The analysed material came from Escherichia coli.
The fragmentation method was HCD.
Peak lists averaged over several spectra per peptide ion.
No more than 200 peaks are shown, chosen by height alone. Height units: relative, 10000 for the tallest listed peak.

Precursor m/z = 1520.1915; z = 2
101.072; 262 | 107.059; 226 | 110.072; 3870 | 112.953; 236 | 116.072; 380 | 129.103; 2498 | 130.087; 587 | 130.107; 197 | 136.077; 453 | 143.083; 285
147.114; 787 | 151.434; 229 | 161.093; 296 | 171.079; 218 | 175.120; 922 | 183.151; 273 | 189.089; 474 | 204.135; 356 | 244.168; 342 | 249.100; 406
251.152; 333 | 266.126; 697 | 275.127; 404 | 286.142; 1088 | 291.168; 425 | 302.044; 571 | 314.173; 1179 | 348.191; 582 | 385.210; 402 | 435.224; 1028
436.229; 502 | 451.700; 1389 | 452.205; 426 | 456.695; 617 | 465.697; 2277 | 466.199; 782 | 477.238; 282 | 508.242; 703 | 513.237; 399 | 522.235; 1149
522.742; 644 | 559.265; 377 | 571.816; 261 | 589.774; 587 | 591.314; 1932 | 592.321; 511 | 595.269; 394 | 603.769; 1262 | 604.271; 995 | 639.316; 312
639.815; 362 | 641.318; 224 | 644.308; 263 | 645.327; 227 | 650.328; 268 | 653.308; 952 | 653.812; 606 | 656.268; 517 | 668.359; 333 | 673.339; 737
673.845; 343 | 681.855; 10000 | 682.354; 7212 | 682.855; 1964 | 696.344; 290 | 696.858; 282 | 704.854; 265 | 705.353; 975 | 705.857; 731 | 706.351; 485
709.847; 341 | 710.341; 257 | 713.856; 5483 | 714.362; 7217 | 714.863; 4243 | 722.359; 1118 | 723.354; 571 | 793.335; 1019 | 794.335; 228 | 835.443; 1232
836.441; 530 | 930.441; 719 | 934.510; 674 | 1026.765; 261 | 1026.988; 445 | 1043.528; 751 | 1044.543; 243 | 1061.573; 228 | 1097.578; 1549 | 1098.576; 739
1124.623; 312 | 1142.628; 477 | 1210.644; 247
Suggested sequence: M[Oxidation]YC[Carbamidomethyl]GGTTLSTTNHDHHIYVLMGVSGSGK
Match probability: 90%
Modified residues: oxidation on M1 and carbamidomethylation on C3
Chemical formula: C128H199N37O43S3
Calculated monoisotopic mass: 3038.3685 Da
Bond coverage: 12 of 27
Residues whose order the peaks leave open: M1-S9, T10-H16, G22-V23
Peak annotations:
imm(H)	110.072
y1-18	129.103
y1-17	130.087
y1-18 isotope	130.107
imm(Y)	136.077
y1	147.114
y2	204.135
y3	291.168
y4	348.191
y5	435.224
y5 isotope	436.229
y7	591.314
y7 isotope	592.321
y8	722.359
y8 isotope	723.354
y9	835.443
y9 isotope	836.441
y10	934.510
y19^2+	1026.988
y11	1097.578
y11 isotope	1098.576
y12	1210.644